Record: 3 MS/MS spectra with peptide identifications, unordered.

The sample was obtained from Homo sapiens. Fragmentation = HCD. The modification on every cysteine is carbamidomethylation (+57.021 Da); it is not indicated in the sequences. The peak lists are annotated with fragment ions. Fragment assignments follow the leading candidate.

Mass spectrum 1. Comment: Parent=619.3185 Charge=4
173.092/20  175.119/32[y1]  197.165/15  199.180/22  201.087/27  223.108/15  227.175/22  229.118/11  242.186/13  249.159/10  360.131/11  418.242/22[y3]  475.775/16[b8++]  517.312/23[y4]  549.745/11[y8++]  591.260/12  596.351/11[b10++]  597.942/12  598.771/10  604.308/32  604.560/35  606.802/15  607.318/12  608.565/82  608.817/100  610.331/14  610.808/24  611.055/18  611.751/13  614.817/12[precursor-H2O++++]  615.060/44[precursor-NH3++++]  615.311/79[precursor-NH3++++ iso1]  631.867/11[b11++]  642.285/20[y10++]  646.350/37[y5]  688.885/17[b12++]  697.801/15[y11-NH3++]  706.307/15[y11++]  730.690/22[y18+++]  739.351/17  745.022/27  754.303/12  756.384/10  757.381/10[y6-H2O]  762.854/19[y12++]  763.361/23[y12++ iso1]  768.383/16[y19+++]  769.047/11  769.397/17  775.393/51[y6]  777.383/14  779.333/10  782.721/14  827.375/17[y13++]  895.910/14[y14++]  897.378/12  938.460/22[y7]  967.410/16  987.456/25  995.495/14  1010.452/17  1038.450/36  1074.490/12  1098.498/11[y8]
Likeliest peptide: [Carbamyl]-KLTGIKHELQANCYEEVKDR
Probability: 0.99
Other contenders: -
Mass error: +2.6 ppm
Residues the ladder does not order: T3-K6, K18-D19

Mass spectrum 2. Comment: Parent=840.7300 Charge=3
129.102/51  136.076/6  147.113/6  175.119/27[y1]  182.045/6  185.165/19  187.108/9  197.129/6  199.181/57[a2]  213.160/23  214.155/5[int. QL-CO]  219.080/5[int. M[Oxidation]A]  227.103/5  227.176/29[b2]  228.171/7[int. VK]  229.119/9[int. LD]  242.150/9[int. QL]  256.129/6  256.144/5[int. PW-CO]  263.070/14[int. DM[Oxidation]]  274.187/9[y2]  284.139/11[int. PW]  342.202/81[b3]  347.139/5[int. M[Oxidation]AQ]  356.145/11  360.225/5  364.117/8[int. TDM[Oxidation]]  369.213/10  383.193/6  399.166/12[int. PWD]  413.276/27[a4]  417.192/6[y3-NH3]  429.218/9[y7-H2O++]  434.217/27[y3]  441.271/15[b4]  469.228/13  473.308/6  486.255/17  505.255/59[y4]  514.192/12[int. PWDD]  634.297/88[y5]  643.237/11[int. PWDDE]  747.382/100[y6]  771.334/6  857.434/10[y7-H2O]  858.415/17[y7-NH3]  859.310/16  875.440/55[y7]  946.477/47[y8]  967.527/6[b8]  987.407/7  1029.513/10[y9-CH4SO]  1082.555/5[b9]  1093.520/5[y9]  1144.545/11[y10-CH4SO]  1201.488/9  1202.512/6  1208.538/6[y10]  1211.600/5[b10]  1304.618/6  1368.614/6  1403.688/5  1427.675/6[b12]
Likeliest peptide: LLDVKPWDDETDM[Oxidation]AQLEACVR
Probability: 0.99
Other contenders: -
Mass error: +0.4 ppm
Residues the ladder does not order: K5-D8

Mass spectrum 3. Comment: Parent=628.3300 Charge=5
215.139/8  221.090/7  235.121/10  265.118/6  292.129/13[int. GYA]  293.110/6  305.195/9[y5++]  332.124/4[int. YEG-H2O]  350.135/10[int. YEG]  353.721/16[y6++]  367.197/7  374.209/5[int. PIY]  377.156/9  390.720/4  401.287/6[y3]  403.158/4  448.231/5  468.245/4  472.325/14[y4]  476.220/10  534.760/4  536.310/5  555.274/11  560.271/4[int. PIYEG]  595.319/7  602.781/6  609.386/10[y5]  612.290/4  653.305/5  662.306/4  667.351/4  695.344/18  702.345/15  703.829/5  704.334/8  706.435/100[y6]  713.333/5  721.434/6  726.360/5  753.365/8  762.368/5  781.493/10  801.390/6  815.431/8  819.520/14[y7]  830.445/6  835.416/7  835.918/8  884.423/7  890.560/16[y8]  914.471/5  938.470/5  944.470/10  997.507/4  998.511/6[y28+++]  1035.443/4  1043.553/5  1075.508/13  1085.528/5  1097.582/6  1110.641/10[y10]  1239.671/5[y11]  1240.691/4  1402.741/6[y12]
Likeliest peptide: [Carbamyl]-TGIVMDSGDGVTHIVPIYEGYALPHAILR
Probability: 0.90
Other contenders: -
Mass error: +3.8 ppm
Residues the ladder does not order: G2-I17, G20-Y21, I27-R29